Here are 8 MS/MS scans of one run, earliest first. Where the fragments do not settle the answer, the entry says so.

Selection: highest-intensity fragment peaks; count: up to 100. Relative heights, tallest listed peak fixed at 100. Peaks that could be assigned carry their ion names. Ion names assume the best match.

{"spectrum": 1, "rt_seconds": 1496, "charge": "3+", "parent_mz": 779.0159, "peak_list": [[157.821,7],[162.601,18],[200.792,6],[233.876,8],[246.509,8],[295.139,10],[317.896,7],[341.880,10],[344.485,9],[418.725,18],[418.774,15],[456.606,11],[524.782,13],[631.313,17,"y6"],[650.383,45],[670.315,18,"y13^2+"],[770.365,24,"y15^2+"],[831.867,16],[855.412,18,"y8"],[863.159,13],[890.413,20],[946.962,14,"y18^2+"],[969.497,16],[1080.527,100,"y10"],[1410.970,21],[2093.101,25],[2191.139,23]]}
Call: TSSS[Phospho]PQQSLTASPQSHSGTPNR (low) / TS[Phospho]SSPQQSLTASPQSHSGTPNR (very low) / TSS[Phospho]SPQQSLTASPQSHSGTPNR (very low) / T[Phospho]SSSPQQSLTASPQSHSGTPNR (very low)

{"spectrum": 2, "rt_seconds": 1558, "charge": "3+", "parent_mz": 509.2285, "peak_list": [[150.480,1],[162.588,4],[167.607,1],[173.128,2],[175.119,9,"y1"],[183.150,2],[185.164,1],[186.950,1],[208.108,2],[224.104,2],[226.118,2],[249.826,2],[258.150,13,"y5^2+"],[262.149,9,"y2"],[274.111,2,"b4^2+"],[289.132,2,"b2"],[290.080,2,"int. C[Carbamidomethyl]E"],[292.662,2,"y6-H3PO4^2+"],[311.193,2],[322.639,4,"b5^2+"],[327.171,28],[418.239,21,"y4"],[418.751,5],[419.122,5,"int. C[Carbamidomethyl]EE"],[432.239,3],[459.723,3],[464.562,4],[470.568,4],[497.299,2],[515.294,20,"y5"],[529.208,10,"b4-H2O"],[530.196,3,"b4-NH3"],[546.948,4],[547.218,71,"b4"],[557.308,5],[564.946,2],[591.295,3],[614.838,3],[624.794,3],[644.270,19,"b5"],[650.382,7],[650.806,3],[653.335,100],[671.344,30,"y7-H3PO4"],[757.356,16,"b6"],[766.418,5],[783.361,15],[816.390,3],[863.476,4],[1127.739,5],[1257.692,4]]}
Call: KC[Carbamidomethyl]EEPLSS[Phospho]PGVSR (fairly high)
Modifications: carbamidomethylation on C2 and phosphorylation on S8
Protein match: Protein phosphatase methylesterase 1 (LOC113038573, A0A6P6IW06)
Residues: 233-245

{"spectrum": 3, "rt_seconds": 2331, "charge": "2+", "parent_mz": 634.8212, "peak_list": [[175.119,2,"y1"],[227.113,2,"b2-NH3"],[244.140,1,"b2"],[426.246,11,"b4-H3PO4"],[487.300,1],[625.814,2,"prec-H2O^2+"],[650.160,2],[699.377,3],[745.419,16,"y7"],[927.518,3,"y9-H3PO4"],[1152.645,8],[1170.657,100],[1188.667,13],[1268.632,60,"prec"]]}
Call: SRLS[Phospho]PVSSLSR (fairly high)
Modifications: phosphorylation on S4
Protein match: RNA-binding protein 4.1 isoform X1 (LOC113105741, A0A6P6PPU7)
Residues: 379-389

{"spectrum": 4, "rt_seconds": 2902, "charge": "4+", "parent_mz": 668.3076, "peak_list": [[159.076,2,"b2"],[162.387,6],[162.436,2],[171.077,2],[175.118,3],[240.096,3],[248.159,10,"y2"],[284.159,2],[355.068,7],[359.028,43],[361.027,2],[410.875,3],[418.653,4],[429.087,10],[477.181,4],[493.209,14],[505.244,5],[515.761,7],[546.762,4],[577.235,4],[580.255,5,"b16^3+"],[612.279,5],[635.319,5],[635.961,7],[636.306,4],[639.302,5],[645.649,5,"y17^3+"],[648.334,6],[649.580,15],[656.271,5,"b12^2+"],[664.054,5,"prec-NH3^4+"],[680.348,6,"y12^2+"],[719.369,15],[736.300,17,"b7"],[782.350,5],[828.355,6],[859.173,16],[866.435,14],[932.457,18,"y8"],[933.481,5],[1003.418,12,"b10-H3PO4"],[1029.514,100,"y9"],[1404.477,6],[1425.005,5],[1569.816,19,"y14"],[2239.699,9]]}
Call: TGSDHTHPTS[Phospho]PLMAKPPELSEETK (medium) / TGSDHTHPT[Phospho]SPLMAKPPELSEETK (very low)

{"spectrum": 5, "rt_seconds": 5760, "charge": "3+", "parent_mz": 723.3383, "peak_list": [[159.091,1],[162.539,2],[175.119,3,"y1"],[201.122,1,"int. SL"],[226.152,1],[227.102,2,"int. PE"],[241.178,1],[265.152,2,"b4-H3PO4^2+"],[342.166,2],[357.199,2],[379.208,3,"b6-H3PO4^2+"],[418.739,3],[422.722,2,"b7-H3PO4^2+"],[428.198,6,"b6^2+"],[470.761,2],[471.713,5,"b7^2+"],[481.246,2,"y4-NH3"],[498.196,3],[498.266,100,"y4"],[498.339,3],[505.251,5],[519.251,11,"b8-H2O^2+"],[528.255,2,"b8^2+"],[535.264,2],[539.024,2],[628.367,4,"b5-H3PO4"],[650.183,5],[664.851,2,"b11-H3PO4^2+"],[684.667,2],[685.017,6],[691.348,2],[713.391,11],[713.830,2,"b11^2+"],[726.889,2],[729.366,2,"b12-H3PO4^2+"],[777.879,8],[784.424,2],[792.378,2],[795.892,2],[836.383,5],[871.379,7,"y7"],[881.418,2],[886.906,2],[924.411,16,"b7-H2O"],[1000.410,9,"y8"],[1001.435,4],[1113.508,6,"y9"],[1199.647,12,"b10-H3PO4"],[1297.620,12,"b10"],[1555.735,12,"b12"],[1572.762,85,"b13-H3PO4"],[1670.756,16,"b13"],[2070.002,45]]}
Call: RRFS[Phospho]VESLLEEEDPPER (high)
Modifications: phosphorylation on S4

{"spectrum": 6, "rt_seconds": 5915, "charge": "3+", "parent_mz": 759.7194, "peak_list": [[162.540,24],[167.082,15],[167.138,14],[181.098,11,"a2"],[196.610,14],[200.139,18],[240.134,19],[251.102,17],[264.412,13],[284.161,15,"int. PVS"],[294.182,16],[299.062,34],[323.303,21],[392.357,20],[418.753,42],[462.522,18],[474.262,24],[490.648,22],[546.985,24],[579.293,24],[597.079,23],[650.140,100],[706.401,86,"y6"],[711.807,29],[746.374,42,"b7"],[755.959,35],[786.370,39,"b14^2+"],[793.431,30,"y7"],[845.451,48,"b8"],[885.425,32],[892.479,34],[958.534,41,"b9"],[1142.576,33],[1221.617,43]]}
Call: [Gln->pyro-Glu]-QPPKSPQVLYS[Phospho]PVSPLSPHR (medium) / [Gln->pyro-Glu]-QPPKSPQVLY[Phospho]SPVSPLSPHR (very low) / [Gln->pyro-Glu]-QPPKSPQVLYSPVS[Phospho]PLSPHR (very low)

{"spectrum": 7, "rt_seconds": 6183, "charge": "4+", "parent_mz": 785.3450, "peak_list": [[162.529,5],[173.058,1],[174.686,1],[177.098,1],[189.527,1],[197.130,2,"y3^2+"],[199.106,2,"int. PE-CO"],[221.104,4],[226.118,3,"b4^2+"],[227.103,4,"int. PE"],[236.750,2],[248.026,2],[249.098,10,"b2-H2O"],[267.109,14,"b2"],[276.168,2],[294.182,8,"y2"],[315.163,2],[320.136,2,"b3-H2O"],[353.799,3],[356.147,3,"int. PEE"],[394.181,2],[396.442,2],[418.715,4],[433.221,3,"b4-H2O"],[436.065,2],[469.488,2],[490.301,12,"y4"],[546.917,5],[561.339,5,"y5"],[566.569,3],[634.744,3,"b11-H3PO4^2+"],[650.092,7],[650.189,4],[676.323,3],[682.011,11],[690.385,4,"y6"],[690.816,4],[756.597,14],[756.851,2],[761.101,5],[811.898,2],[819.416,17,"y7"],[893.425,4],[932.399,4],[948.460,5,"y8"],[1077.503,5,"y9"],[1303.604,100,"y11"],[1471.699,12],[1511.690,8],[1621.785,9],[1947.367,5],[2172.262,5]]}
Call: EHALS[Phospho]HIS[Phospho]DESLDKIPEEEEEAPVFK (very low) / EHALS[Phospho]HISDES[Phospho]LDKIPEEEEEAPVFK (very low) / EHALSHIS[Phospho]DES[Phospho]LDKIPEEEEEAPVFK (very low)
Protein match: Phosphate transporter (LOC113096334, A0A6P6P942)
Residues: 250-275

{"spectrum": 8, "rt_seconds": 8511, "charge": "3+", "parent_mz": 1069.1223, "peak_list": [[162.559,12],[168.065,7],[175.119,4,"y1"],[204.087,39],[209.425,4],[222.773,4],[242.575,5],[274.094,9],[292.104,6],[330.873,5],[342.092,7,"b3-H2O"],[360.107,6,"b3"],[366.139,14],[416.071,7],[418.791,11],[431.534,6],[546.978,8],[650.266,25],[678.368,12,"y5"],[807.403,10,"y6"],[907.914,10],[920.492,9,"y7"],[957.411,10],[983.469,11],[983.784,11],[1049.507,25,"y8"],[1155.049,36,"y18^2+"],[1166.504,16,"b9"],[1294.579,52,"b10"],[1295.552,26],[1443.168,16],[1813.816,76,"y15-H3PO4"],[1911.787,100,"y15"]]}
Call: EDDYYNPLRQPPQDS[Phospho]EEELENFIER (fairly high)
Modifications: phosphorylation on S15
Protein match: Neurosecretory protein VGF (vgf, A0A6P6PP39)
Residues: 616-640

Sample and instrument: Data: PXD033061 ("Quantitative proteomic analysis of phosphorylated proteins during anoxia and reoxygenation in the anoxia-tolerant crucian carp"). Sample organism: Carassius carassius. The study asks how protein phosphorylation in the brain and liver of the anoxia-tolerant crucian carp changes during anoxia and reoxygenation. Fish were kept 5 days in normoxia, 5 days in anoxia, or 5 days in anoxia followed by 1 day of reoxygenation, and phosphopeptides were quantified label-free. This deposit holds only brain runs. Brain tissue lysed, acetone-precipitated, reduced, alkylated and trypsin-digested; phosphopeptides enriched on TiO2; nano-LC C18 50 cm, 180 min gradient; Q Exactive data-dependent top-10 HCD, label-free quantitation. Sample details: material: brain; extract: phosphopeptides (TiO2 enrichment). Enzyme used for proteolysis: trypsin. Data acquired on Q Exactive.